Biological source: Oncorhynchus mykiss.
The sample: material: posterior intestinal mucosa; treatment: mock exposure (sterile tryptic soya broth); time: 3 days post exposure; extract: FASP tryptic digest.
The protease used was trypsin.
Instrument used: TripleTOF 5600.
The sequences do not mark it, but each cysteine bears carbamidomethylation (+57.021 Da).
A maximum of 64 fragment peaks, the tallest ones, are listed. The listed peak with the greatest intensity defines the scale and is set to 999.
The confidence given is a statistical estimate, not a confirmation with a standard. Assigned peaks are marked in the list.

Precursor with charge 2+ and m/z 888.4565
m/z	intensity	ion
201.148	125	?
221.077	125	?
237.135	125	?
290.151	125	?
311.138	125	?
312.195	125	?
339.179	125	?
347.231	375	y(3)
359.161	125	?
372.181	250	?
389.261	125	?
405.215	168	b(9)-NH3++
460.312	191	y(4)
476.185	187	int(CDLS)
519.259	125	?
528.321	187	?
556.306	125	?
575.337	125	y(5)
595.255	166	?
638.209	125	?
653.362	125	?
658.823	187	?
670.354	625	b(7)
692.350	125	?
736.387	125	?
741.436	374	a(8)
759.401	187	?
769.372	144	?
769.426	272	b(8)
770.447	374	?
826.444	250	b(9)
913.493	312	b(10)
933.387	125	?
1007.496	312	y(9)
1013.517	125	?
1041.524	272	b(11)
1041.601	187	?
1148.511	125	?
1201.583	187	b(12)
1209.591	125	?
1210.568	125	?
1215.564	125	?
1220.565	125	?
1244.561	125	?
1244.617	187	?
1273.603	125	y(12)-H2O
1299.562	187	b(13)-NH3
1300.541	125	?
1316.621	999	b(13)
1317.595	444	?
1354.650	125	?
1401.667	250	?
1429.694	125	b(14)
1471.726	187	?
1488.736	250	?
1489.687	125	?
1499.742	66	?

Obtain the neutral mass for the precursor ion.
By the relation M = (m/z − 1.00728) × 2, M is 1774.898 Da.

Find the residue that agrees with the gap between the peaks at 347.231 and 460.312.
For a gap of 113.081, the match is leucine or isoleucine (L/I), with residue mass 113.084.

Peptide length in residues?
It contains 17 residues.

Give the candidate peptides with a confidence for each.
RAASVANVGSQCDLSLK, 0.99

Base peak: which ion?
The peak at m/z 1316.621 is the ion b(13), which here means the first 13 residues (RAASVANVGSQCD), charge 1+.

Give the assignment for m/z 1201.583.
m/z 1201.583 is assigned as b(12), that is, the first 12 residues (RAASVANVGSQC), charge 1+.

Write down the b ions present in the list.
b7, b8, b9, b10, b11, b12, b13 and b14.

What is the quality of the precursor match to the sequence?
Theory gives m/z 888.4571; the error is then -0.6 ppm.